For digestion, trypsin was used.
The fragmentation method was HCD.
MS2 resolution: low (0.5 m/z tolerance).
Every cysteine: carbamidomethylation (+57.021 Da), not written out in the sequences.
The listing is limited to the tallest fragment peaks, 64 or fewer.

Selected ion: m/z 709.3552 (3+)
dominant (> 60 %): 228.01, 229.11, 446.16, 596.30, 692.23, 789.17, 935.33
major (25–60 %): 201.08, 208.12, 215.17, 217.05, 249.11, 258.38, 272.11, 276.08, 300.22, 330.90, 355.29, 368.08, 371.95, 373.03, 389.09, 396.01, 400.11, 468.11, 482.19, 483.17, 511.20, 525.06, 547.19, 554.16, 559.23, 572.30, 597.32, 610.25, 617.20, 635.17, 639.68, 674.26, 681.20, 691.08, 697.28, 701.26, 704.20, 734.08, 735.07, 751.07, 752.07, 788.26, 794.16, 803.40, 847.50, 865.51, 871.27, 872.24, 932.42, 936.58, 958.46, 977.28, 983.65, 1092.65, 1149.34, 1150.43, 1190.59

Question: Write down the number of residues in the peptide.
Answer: Residues: 18.

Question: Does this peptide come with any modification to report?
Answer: Modifications to report: none.

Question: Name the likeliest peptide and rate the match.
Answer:
  TDYANWLLDVFDNLGIEK (almost certain)

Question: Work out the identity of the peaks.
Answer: 276.08 is y(2), 389.09 is y(3), 446.16 is y(4), 559.23 is y(5), 788.26 is y(7), 935.33 is y(8), 1149.34 is y(10), 217.05 is b(2), 751.07 is b(6), 977.28 is b(8), 596.30 is b(10)^2

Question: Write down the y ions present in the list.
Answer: y2, y3, y4, y5, y7, y8 and y10.